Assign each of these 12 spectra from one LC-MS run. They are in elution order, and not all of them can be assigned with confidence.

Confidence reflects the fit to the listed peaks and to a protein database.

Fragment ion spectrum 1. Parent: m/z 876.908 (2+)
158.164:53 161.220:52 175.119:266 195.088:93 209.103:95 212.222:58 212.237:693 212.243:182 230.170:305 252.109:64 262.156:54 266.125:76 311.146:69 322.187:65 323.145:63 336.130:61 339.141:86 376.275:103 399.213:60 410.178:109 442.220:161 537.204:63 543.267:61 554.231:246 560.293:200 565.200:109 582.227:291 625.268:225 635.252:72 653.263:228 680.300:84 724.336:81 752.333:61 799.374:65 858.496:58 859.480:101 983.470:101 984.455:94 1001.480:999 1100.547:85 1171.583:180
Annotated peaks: 175.119: y(1), 195.088: internal GH, 209.103: internal HA, 252.109: internal GGH, 266.125: internal GHA, 322.187: y(2), 323.145: internal GGHA, 339.141: internal SGGH, 442.220: y(3)-NH3, 543.267: y(4)-NH3, 554.231: a(6), 560.293: y(4), 565.200: b(6)-NH3, 582.227: b(6), 625.268: a(7), 635.252: b(7)-H2O, 653.263: b(7), 724.336: a(8), 752.333: b(8), 983.470: y(9)-H2O, 984.455: y(9)-NH3, 1001.480: y(9), 1100.547: y(10), 1171.583: y(11)
Best match: NESGGHAVPAGSETHFR
Confidence: strong

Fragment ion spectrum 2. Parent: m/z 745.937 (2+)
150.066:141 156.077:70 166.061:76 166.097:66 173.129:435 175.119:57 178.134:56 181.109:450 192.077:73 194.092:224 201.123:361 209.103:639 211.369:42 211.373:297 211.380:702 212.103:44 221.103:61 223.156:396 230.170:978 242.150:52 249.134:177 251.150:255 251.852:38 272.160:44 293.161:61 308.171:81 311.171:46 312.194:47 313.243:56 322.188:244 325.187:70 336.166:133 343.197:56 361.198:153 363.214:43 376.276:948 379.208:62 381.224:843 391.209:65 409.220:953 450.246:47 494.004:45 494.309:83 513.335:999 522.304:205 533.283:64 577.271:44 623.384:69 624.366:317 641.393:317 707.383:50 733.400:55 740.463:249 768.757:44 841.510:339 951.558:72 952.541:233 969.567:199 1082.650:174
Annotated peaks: 173.129: a(2), 181.109: internal AH-CO, 201.123: b(2), 209.103: internal AH, 223.156: internal HI-CO, 230.170: whole tag, 242.150: internal IQ, 251.150: internal HI, 272.160: b(3), 308.171: internal VAH, 322.188: internal AHI, 325.187: internal IQT-H2O, 343.197: internal IQT, 376.276: y(1), 379.208: internal HIQ, 381.224: a(4), 391.209: b(4)-H2O, 409.220: b(4), 450.246: internal AHIQ, 494.309: a(5), 513.335: y(2), 522.304: b(5), 623.384: y(3)-H2O, 624.366: y(3)-NH3, 641.393: y(3), 733.400: b(7)-H2O, 740.463: y(4), 841.510: y(5), 951.558: y(6)-H2O, 952.541: y(6)-NH3, 969.567: y(6), 1082.650: y(7)
Best match: TVAHIQTVQHK(tmt)
Confidence: very strong

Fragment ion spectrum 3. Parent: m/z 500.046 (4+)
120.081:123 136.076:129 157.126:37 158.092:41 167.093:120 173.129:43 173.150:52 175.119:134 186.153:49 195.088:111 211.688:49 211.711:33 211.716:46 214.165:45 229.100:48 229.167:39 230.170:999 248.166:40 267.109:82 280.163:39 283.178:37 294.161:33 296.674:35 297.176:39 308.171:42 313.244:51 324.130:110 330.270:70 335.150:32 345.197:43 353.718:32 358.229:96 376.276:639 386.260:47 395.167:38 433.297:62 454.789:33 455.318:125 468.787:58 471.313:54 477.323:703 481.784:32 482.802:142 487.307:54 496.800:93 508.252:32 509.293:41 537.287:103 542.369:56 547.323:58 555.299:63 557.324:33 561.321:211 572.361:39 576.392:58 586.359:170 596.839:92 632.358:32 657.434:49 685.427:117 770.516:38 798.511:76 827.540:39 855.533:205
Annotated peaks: 167.093: internal GH-CO, 195.088: internal GH, 229.100: internal PM, 230.170: whole tag, 267.109: internal HE, 308.171: internal LGH, 324.130: internal GHE, 330.270: a(1), 376.276: y(1), 395.167: internal GHEA, 455.318: b(2), 477.323: y(2), 496.800: b(7) 2+, 561.321: b(8) 2+, 576.392: y(3), 586.359: b(3), 596.839: b(9) 2+, 632.358: b(10) 2+, 657.434: a(4), 685.427: b(4), 770.516: a(5), 798.511: b(5), 827.540: a(6), 855.533: b(6)
Best match: K(tmt)PMVLGHEAAGTVTK(tmt)
Confidence: very strong

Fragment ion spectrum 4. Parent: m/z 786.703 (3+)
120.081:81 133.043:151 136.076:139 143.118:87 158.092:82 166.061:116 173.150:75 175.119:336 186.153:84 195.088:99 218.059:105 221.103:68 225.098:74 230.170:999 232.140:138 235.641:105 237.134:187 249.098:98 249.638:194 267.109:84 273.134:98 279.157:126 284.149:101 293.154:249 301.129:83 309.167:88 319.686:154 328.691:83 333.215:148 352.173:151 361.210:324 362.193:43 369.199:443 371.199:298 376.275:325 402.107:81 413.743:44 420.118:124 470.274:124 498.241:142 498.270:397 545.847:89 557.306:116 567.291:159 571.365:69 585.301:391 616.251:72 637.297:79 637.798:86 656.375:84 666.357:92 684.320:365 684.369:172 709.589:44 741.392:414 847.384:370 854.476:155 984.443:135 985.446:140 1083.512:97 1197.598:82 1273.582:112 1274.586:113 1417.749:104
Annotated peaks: 133.043: imm(C(cam)), 136.076: imm(Y), 158.092: y(1)-NH3, 175.119: y(1), 195.088: internal HG, 218.059: internal C(cam)G, 225.098: internal HS, 230.170: whole tag, 232.140: y(2), 237.134: internal VH, 249.098: internal EH-H2O, 249.638: b(2) 2+, 267.109: internal EH, 273.134: internal HY-CO, 284.149: b(3)-H2O 2+, 293.154: b(3) 2+, 301.129: internal HY, 333.215: a(1), 352.173: y(3)-NH3, 361.210: b(1), 362.193: b(5)-H2O 2+, 369.199: y(3), 371.199: b(5) 2+, 420.118: internal C(cam)GSD, 470.274: a(2), 498.241: y(4), 498.270: b(2), 557.306: a(3), 567.291: b(3)-H2O, 585.301: b(3), 616.251: internal HYWE, 637.297: b(10) 2+, 637.798: b(10) 2+ isotope, 656.375: a(4), 666.357: b(4)-H2O, 684.320: y(5), 684.369: b(4), 741.392: b(5), 847.384: y(6), 854.476: b(6), 984.443: y(7), 985.446: b(15)-H2O 2+, 1083.512: y(8), 1273.582: b(10), 1274.586: b(10) isotope
Best match: (tmt)-MHSVGIC(cam)GSDVHYWEHGR via the M+2 peak
Confidence: very strong

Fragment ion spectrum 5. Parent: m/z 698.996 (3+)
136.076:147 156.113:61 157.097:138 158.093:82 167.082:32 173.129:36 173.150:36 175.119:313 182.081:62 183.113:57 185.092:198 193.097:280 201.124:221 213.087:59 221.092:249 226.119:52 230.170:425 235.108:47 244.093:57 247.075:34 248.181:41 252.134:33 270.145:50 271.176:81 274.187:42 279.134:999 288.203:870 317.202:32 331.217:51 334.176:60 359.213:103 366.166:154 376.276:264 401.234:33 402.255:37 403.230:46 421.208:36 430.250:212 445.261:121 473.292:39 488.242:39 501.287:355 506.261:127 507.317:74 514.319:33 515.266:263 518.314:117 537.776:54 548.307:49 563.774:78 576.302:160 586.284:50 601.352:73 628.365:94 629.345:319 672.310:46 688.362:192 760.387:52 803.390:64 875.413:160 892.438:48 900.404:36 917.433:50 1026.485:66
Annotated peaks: no assignments
Best match: unknown

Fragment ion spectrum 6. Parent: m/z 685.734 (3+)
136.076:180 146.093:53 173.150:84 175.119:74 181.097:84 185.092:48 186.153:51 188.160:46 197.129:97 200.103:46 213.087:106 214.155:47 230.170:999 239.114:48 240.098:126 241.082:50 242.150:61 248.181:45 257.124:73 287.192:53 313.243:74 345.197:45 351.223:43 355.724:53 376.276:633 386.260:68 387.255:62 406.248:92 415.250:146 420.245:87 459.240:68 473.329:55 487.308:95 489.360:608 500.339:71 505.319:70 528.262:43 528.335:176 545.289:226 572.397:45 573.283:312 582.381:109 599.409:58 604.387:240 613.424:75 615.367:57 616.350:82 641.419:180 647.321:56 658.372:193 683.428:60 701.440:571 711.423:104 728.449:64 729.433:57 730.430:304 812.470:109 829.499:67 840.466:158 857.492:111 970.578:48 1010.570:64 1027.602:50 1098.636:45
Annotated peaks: 185.092: internal PD-CO, 200.103: internal AQ, 213.087: internal PD, 214.155: a(2), 230.170: whole tag, 242.150: b(2), 257.124: internal QQ, 351.223: y(4) 2+, 355.724: b(4)-H2O 2+, 376.276: y(1), 406.248: y(5)-H2O 2+, 415.250: y(5) 2+, 420.245: b(5)-H2O 2+, 487.308: internal K(tmt)E, 489.360: y(2), 582.381: b(3)-NH3, 599.409: b(3), 604.387: y(3), 616.350: internal K(tmt)EE, 683.428: y(4)-H2O, 701.440: y(4), 711.423: b(4)-NH3, 728.449: b(4), 729.433: internal LK(tmt)EE, 812.470: y(5)-NH3, 829.499: y(5), 840.466: b(13) 2+, 857.492: b(5), 970.578: b(6), 1010.570: b(7)-NH3, 1027.602: b(7), 1098.636: b(8)
Best match: QLK(tmt)EELGAQQPDLK(tmt)
Confidence: very strong

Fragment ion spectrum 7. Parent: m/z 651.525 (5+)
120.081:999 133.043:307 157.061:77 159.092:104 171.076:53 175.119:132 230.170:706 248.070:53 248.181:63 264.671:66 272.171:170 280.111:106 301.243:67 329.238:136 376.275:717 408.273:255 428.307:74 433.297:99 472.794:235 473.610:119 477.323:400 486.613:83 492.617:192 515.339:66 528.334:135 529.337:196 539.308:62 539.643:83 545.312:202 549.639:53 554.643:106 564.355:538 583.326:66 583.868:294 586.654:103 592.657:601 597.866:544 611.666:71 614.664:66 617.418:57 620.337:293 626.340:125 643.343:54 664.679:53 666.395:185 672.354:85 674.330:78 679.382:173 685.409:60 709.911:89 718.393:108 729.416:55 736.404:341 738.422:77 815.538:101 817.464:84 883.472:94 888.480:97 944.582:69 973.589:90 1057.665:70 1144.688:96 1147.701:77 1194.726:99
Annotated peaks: 120.081: imm(F), 133.043: imm(C(cam)), 159.092: imm(W), 230.170: whole tag, 248.070: internal C(cam)S, 376.275: y(1), 408.273: b(3) 2+, 472.794: b(4) 2+, 473.610: b(8) 3+, 477.323: y(2), 492.617: b(9) 3+, 529.337: b(5) 2+, 554.643: b(10) 3+, 564.355: y(3), 592.657: b(11) 3+, 597.866: b(6) 2+, 626.340: b(12) 3+, 666.395: b(7) 2+, 679.382: y(4), 709.911: b(8) 2+, 718.393: y(5)-H2O, 729.416: b(9)-H2O 2+, 736.404: y(5), 738.422: b(9) 2+, 815.538: b(3), 883.472: y(6), 888.480: b(11) 2+, 944.582: b(4), 1057.665: b(5), 1194.726: b(6)
Best match: (tmt)-LK(tmt)DELHHSGWNTC(cam)SSC(cam)FGDSTK(tmt)
Confidence: very strong

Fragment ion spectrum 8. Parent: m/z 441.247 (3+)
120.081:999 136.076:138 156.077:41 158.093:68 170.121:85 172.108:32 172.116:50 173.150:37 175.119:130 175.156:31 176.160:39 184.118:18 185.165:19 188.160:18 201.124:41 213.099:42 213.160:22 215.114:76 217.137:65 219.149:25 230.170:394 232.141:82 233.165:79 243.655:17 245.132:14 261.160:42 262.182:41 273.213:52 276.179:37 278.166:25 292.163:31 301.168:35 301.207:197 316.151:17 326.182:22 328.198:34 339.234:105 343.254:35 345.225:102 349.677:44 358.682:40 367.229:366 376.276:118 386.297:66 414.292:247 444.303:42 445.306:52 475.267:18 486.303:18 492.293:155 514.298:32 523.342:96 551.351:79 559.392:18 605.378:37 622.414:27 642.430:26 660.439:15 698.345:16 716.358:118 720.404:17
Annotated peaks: 120.081: imm(F), 158.093: y(1)-NH3, 175.119: y(1), 184.118: b(1) 2+, 215.114: y(2)-NH3, 230.170: whole tag, 232.141: y(2), 233.165: internal IF-CO, 261.160: internal IF, 292.163: b(3)-H2O 2+, 301.168: b(3) 2+, 316.151: internal SDI, 328.198: y(3)-NH3, 339.234: a(1), 345.225: y(3), 349.677: b(4)-H2O 2+, 358.682: b(4) 2+, 367.229: b(1), 475.267: y(4)-NH3, 486.303: a(2), 492.293: y(4), 514.298: b(2), 605.378: y(5), 698.345: b(4)-H2O, 716.358: b(4), 720.404: y(6)
Best match: (tmt)-HFSDIFLGR via the M+1 peak
Confidence: very strong

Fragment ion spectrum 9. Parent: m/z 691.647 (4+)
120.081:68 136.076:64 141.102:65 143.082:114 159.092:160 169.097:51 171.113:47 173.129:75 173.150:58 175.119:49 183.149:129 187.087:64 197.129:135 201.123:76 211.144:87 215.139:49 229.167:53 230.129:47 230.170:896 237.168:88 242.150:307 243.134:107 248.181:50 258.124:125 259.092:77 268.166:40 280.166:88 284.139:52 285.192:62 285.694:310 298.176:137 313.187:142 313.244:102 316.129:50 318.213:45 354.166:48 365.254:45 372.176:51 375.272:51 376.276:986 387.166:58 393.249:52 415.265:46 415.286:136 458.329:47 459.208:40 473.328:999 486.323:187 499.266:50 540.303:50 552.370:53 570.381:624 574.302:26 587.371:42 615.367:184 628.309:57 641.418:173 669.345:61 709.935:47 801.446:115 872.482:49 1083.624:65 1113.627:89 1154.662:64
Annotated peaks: 141.102: internal AP-CO, 143.082: b(2), 159.092: imm(W), 169.097: internal AP, 171.113: internal AV, 173.129: internal LS-CO, 183.149: internal PL-CO, 201.123: internal LS, 211.144: internal PL, 215.139: internal IE-CO, 230.129: internal AW-CO, 230.170: whole tag, 237.168: y(2) 2+, 242.150: b(3), 243.134: internal IE, 258.124: internal AW, 259.092: internal EE, 268.166: internal VAP, 280.166: internal PLS-H2O, 285.192: a(4), 285.694: y(3) 2+, 298.176: internal PLS, 313.187: b(4), 316.129: internal WE, 354.166: internal IEE-H2O, 372.176: internal IEE, 376.276: y(1), 387.166: internal AWE, 415.286: internal GK(tmt), 459.208: internal SIEE, 473.328: y(2), 486.323: internal AGK(tmt), 499.266: b(5), 540.303: internal PLSIE, 552.370: y(3)-H2O, 570.381: y(3), 615.367: internal EAGK(tmt), 628.309: b(6), 641.418: y(4), 669.345: internal PLSIEE, 1113.627: b(9)
Best match: AAVAWEAGK(tmt)PLSIEEIEVAPPK(tmt)
Confidence: strong

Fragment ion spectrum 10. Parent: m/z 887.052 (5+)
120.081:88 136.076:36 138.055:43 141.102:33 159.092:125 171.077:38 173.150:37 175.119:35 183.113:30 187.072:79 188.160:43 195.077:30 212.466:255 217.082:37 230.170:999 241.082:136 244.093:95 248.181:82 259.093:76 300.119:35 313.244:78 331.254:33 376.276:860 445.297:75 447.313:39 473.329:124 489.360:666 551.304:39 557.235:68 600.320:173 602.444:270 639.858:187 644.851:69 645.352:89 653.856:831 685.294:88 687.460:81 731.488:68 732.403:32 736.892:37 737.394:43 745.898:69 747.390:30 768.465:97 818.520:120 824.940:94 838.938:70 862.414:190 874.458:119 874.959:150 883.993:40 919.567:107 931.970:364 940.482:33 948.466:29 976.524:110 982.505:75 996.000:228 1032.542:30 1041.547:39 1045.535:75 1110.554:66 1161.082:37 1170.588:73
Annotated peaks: 120.081: imm(F), 159.092: imm(W), 187.072: internal AD, 217.082: internal SE, 230.170: whole tag, 241.082: internal EE-H2O, 244.093: internal DQ, 259.093: internal EE, 376.276: y(1), 445.297: internal SK(tmt), 489.360: y(2), 557.235: internal PSWAD, 600.320: b(4), 602.444: y(3), 644.851: b(8)-H2O 2+, 645.352: b(8)-H2O 2+ isotope, 653.856: b(8) 2+, 685.294: internal PSWADQ, 731.488: y(4), 736.892: b(10)-H2O 2+, 737.394: b(10)-H2O 2+ isotope, 745.898: b(10) 2+, 747.390: b(5), 768.465: y(9) 2+, 818.520: y(5), 838.938: b(11) 2+, 862.414: b(6), 874.458: b(12) 2+, 874.959: b(12) 2+ isotope, 919.567: y(6), 931.970: b(13) 2+, 976.524: y(13) 2+, 996.000: b(14) 2+, 1032.542: y(14)-NH3 2+, 1045.535: b(15) 2+, 1161.082: y(16)-H2O 2+
Best match: (tmt)-PTGDFDSK(tmt)PSWADQVEEEGEDDK(tmt)C(cam)VTSELLK(tmt) via the M+3 peak
Confidence: very strong

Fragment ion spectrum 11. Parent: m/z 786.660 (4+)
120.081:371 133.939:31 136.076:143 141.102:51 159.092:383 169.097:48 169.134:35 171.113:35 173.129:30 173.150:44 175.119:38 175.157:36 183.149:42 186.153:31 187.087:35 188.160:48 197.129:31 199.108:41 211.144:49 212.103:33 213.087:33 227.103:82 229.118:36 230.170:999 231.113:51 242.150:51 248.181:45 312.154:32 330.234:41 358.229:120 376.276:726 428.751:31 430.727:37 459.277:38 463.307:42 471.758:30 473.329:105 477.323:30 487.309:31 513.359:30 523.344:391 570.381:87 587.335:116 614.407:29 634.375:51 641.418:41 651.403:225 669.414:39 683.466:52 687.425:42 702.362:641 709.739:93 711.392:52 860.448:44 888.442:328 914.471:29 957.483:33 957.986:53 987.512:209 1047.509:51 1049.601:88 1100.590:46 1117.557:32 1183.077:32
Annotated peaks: 120.081: imm(F), 141.102: internal PA-CO, 159.092: imm(W), 169.097: internal PA, 213.087: internal DP, 230.170: whole tag, 242.150: internal LQ, 330.234: a(1), 358.229: b(1), 376.276: y(1), 459.277: b(2), 523.344: y(2), 587.335: b(3), 634.375: y(3)-NH3, 651.403: y(3), 702.362: b(4), 711.392: y(10) 2+, 860.448: a(5), 888.442: b(5), 957.483: y(14) 2+, 957.986: y(14) 2+ isotope, 987.512: b(6), 1049.601: y(7), 1100.590: b(7)
Best match: (tmt)-QTQDWVLQSFEETRDPAMVQFK(tmt) via the M+2 peak
Confidence: very strong

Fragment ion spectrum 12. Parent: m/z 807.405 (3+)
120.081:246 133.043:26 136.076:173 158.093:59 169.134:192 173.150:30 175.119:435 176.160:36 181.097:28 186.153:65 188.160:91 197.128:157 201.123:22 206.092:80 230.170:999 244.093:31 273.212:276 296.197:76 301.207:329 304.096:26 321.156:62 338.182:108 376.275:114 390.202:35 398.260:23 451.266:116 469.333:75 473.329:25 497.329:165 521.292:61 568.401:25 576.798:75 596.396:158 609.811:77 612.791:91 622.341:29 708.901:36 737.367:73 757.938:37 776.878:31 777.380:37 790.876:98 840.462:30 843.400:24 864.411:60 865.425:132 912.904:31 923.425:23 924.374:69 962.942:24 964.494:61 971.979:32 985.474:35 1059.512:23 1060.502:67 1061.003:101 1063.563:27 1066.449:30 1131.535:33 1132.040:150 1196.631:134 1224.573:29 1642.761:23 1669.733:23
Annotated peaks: 120.081: imm(F), 136.076: imm(Y), 158.093: y(1)-NH3, 169.134: internal PV-CO, 175.119: y(1), 197.128: internal PV, 230.170: whole tag, 273.212: a(1), 296.197: internal PVV, 301.207: b(1), 321.156: y(2)-NH3, 338.182: y(2), 390.202: internal EFL, 398.260: b(2), 451.266: y(3), 469.333: a(3), 497.329: b(3), 568.401: a(4), 596.396: b(4), 840.462: y(6), 912.904: y(15) 2+, 1060.502: y(18) 2+, 1061.003: y(18) 2+ isotope, 1196.631: y(9), 1224.573: b(10)
Best match: (tmt)-APVVMGSSEDVQEFLEIYR, carrying a sodium ion in place of a proton (+21.982 Da) at an undetermined site
Confidence: strong

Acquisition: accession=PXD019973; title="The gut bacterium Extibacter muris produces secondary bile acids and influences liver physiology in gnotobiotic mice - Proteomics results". This sample is of Mus musculus origin. Sample conditions: material: liver. The proteins were cleaved with trypsin. MS instrument: Q Exactive HF.